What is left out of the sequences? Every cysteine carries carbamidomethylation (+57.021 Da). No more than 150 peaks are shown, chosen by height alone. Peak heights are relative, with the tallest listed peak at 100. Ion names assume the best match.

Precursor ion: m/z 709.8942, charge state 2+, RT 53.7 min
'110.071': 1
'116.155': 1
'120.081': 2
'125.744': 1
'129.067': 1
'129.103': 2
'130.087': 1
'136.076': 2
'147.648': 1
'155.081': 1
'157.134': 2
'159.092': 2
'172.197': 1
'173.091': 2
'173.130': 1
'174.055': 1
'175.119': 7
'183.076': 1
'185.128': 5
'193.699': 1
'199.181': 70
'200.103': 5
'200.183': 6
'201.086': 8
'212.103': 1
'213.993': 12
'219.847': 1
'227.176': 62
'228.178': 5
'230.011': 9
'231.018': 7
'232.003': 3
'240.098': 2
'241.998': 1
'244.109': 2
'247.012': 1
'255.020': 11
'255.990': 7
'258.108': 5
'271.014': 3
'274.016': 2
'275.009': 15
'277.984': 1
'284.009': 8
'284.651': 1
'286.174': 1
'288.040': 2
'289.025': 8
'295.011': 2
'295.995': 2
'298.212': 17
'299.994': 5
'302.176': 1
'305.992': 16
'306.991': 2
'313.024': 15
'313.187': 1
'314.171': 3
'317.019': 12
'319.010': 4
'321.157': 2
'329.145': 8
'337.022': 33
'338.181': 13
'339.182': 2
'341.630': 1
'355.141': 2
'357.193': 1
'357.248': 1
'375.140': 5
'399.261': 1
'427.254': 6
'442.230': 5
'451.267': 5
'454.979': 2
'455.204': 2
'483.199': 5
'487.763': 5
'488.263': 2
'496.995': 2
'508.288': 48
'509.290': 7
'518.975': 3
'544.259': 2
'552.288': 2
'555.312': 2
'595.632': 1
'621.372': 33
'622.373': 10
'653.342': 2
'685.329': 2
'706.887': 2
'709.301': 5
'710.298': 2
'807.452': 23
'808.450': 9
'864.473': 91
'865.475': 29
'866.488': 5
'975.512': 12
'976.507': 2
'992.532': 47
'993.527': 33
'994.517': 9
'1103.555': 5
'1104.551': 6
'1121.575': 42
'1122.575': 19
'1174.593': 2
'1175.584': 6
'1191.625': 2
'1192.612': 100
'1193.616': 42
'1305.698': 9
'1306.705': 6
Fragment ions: Imm-Y = 136.076, int(LA-28) = 157.134, Imm-W = 159.092, int(AQ[+0.9840]-28) = 173.091, y1 = 175.119, int(LA) = 185.128, a2 = 199.181, a2 M+1 = 200.183, int(AQ[+0.9840]) = 201.086, b2 = 227.176, b2 M+1 = 228.178, int(GW) = 244.109, int(Q[+0.9840]Q) = 258.108, b3 = 298.212, int(LAQ[+0.9840]) = 314.171, y2-17 = 321.157, int(AQ[+0.9840]Q) = 329.145, y2 = 338.181, y2 M+1 = 339.182, int(GWL) = 357.193, a4 = 399.261, b4 = 427.254, int(LAQ[+0.9840]Q) = 442.230, y3 = 451.267, y4 = 508.288, y4 M+1 = 509.290, b5 = 555.312, y5 = 621.372, y5 M+1 = 622.373, y6 = 807.452, y6 M+1 = 808.450, y7 = 864.473, y7 M+1 = 865.475, y8-17 = 975.512, y8-17 M+1 = 976.507, y8 = 992.532, y8 M+1 = 993.527, y9-17 = 1104.551, y9 = 1121.575, y9 M+1 = 1122.575, y10-17 = 1175.584, y10 = 1192.612, y10 M+1 = 1193.616, y11 = 1305.698, y11 M+1 = 1306.705
Sequence: ILAQ[+0.9840]QGWLGLYR
Assignment confidence: 99%
Next best: n/a
Modifications: deamidation on Q4 | Backbone bonds with an ion: 11 of 11 | Source protein: Mitochondrial carrier protein SCaMC-3L (SLC25A41, Q8N5S1) | Residues the ladder does not order: none

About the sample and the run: Derived from Homo sapiens. Protease used: trypsin. Fragmentation used: HCD.